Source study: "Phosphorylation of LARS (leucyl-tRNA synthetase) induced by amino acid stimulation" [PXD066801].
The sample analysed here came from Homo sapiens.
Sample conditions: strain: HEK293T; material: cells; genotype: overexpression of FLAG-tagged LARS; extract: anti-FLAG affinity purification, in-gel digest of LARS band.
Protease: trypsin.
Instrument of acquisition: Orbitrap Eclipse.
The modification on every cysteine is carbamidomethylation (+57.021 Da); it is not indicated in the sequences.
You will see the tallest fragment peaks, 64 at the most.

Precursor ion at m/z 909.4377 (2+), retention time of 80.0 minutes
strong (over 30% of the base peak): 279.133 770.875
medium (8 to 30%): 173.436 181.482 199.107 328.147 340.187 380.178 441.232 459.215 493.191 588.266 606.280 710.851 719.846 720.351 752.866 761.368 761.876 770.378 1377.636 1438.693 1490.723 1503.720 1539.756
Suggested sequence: TPELNLDQFHDKTPY
Conf.: 0.80
Also possible: other (0.20)
Peaks accounted for: 199.107 b2, 279.133 y2, 328.147 b3, 340.187 internal PEL, 380.178 y3, 441.232 b4, 606.280 y5-NH3, 710.851 b12-H2O++, 719.846 b12++, 720.351 b12++ iso1, 761.368 b13-H2O++, 761.876 b13-H2O++ iso1, 770.378 b13++, 770.875 b13++ iso1, 1377.636 y11, 1438.693 b12, 1490.723 y12, 1539.756 b13